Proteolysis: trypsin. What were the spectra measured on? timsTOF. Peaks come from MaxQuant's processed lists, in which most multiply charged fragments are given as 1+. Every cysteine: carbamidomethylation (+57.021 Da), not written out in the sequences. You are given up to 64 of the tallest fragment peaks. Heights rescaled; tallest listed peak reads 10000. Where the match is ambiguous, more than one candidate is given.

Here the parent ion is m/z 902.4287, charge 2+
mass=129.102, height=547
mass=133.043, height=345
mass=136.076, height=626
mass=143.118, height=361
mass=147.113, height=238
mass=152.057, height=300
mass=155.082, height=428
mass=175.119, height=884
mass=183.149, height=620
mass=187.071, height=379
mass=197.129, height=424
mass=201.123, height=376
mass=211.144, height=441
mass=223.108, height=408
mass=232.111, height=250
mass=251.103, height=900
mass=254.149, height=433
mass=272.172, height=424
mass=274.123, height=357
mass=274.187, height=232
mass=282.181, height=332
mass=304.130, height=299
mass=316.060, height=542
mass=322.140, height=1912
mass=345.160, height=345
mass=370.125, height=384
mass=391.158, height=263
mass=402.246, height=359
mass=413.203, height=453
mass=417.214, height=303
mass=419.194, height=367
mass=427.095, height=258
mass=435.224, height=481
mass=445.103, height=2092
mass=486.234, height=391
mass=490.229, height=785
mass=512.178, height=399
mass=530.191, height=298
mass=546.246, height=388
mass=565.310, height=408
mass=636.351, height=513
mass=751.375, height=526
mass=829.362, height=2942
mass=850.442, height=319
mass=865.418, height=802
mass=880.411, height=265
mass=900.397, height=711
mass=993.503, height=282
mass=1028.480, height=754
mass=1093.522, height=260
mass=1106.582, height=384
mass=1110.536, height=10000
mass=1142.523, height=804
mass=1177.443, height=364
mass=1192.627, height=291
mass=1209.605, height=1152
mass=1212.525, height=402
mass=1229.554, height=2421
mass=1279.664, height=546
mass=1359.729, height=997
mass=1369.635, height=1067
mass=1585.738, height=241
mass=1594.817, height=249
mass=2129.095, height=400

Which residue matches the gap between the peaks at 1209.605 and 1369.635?
The match is cysteine (C) with carbamidomethylation: gap 160.030, residue mass 160.031.

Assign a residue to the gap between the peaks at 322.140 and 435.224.
Measured gap 113.084 versus residue mass 113.084: a match to leucine or isoleucine (L/I).

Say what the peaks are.
1110.536: y(11), 829.362: y(8), 322.140: b(3), 1209.605: y(12), 1369.635: y(13), 251.103: b(2), 175.119: y(1), 900.397: y(9), 136.076: Imm-Y, 183.149: int(PL-CO), 435.224: b(4), 211.144: int(PL), 155.082: int(PG), 272.172: y(2), 197.129: int(VP), 223.108: a(2), 546.246: y(5), 187.071: int(GE), 274.123: int(LC), 345.160: int(ALC), 133.043: Imm-C(cam), 282.181: int(PLA), 417.214: b(4)-H2O, 304.130: b(3)-H2O

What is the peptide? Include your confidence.
SYALCVPLAPGEGCGPR 0.99

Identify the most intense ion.
m/z 1110.536, ion y(11), the last 11 residues (PLAPGEGCGPR), charge 1+.

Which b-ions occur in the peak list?
b2, b3 and b4.

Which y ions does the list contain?
y1, y2, y5, y8, y9, y11, y12 and y13.